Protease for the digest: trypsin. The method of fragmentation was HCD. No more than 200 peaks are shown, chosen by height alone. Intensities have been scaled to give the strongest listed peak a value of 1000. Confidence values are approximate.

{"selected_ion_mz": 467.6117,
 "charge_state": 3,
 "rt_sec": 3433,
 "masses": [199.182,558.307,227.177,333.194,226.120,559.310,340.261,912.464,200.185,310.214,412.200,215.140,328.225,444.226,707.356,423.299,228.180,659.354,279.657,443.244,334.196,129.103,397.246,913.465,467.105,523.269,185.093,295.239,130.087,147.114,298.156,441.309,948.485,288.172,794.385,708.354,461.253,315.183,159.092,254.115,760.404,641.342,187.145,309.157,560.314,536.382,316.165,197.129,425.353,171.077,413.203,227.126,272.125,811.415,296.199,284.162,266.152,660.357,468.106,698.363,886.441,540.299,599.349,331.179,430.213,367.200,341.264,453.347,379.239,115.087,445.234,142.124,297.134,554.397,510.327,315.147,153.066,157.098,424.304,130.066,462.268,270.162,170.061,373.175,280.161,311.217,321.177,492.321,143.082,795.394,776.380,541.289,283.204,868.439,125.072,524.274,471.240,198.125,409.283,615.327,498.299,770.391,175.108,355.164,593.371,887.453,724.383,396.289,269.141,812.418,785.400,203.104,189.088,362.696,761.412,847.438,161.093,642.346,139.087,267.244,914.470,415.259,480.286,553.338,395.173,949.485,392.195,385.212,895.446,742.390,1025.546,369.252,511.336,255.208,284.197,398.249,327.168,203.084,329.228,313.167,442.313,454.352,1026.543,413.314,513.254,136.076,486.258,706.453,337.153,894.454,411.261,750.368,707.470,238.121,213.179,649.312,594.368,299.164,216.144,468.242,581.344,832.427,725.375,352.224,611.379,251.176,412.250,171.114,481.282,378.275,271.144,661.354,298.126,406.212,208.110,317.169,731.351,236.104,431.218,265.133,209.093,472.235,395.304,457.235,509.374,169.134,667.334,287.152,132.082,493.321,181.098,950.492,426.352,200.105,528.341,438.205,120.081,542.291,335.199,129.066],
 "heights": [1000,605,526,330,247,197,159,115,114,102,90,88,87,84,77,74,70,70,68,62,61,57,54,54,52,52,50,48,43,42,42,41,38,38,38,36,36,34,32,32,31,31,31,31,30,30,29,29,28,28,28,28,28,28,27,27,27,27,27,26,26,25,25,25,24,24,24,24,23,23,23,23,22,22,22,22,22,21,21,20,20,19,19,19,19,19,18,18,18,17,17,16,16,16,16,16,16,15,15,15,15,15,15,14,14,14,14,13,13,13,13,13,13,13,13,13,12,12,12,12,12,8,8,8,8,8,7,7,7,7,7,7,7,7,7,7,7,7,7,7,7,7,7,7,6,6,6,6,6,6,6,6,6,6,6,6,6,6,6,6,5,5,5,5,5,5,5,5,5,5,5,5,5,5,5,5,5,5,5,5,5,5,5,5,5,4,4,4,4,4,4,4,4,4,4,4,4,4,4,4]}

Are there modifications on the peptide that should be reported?
No, nothing to report.

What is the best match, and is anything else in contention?
LLLITSTTPQWK (almost certain)

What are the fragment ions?
a2 at 199.182 | y4 at 558.307 | b2 at 227.177 | y2 at 333.194 | int. PQ at 226.120 | y4 M+1 at 559.310 | b3 at 340.261 | a2 M+1 at 200.185 | int. LIT-H2O at 310.214 | int. PQW at 412.200 | int. IT at 215.140 | int. LIT at 328.225 | y3-NH3 at 444.226 | b2 M+1 at 228.180 | y5 at 659.354 | y4²⁺ at 279.657 | y3-H2O at 443.244 | y2 M+1 at 334.196 | y1-H2O at 129.103 | int. TT-H2O at 185.093 | y1-NH3 at 130.087 | y1 at 147.114 | int. LLIT at 441.309 | y8 at 948.485 | y3 at 461.253 | y2-H2O at 315.183 | imm W at 159.092 | y6 at 760.404 | y5-H2O at 641.342 | int. IT-CO at 187.145 | int. TPQ-H2O at 309.157 | y4 M+2 at 560.314 | b5-H2O at 536.382 | y2-NH3 at 316.165 | int. IT-H2O at 197.129 | a4 at 425.353 | int. TS-H2O at 171.077 | int. PQW M+1 at 413.203 | y5 M+1 at 660.357 | y4-H2O at 540.299 | b3 M+1 at 341.264 | b4 at 453.347 | b5 at 554.397 | int. QW at 315.147 | y4²⁺ M+1 at 280.161 | int. LIT-H2O M+1 at 311.217 | y5-H2O²⁺ at 321.177 | int. PQ-CO at 198.125 | int. TT-CO at 175.108 | int. TT at 203.104 | int. TS at 189.088 | y6 M+1 at 761.412 | y7 at 847.438 | int. TS-CO at 161.093 | y5-H2O M+1 at 642.346 | int. LITS at 415.259 | y8 M+1 at 949.485 | y6-H2O at 742.390 | int. TPQ at 327.168 | int. LIT M+1 at 329.228 | int. LLIT M+1 at 442.313 | b4 M+1 at 454.352 | int. IT M+1 at 216.144 | y4-NH3²⁺ at 271.144 | y2-NH3 M+1 at 317.169 | int. QW-CO at 287.152 | y8 M+2 at 950.492 | a4 M+1 at 426.352 | y2 M+2 at 335.199

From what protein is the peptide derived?
Kelch repeat and BTB domain-containing protein 7 (KBTBD7, Q8WVZ9), residues 568 to 579.